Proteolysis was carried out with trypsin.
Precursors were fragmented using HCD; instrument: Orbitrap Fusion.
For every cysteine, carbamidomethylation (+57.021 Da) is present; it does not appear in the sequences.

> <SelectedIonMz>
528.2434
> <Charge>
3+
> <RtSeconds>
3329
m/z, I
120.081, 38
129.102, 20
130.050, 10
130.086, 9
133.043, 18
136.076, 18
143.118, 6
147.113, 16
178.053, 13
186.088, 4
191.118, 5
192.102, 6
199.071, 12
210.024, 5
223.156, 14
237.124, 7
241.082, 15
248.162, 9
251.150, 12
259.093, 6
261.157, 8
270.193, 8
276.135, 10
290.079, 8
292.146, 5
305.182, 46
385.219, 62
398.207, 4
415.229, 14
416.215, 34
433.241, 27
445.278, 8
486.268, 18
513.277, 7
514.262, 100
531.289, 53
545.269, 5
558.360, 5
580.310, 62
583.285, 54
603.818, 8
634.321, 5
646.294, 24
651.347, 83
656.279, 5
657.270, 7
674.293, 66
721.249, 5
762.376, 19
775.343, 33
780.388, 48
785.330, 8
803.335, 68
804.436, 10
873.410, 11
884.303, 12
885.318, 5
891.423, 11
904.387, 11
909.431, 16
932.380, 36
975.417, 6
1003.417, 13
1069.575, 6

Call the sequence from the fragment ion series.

For precursor m/z 528.2434 and charge 3+: neutral mass 1581.708 Da.

y ladder (C-terminus first), start = water + proton (19.018):
y1 147.113: +128.095 = K
y2 248.162: +101.049 = T
y3 305.182: +57.020 = G
y4 433.241: +128.059 = Q
y5 580.310: +147.069 = F
y6 651.347: +71.037 = A
y7 780.388: +129.041 = E
y8 909.431: +129.043 = E
Subtract the last y ion from the whole peptide (MH+): 673.28 = an open gap

b series, N-terminal end first, starting from the mass of a proton (1.007):
b2 270.193: +269.186 = a gap, perhaps L/I + R
b3 385.219: +115.026 = D
b4 514.262: +129.043 = E
b5 674.293: +160.031 = C(+57.02)
b6 803.335: +129.042 = E
b7 932.380: +129.045 = E
b8 1003.417: +71.037 = A

Sequence with mass gaps: <gap 269.186>DECEEAFQGTK.

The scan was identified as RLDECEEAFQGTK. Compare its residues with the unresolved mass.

269.186 = RL (calculated 269.185)
The peptide's calculated mass is 1581.709 Da.

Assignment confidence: 0.99
Fragment matches:
514.26 → b4
651.35 → y6
803.34 → b6
674.29 → b5
385.22 → b3
580.31 → y5
780.39 → y7
305.18 → y3
120.08 → F immonium
932.38 → b7
416.22 → y4-17
775.34 → a6
433.24 → y4
646.29 → a5
129.10 → y1-18
762.38 → y7-18
486.27 → a4
133.04 → C(cam) immonium
909.43 → y8
147.11 → y1
241.08 → int(EE-18)
415.23 → y4-18
1003.42 → b8
891.42 → y8-18
904.39 → a7
276.14 → int(FQ)
130.09 → y1-17
248.16 → y2
270.19 → b2
290.08 → int(EC)
785.33 → b6-18
657.27 → y11^2
259.09 → int(EE)
975.42 → a8
656.28 → b5-18
634.32 → y6-17
186.09 → int(QG)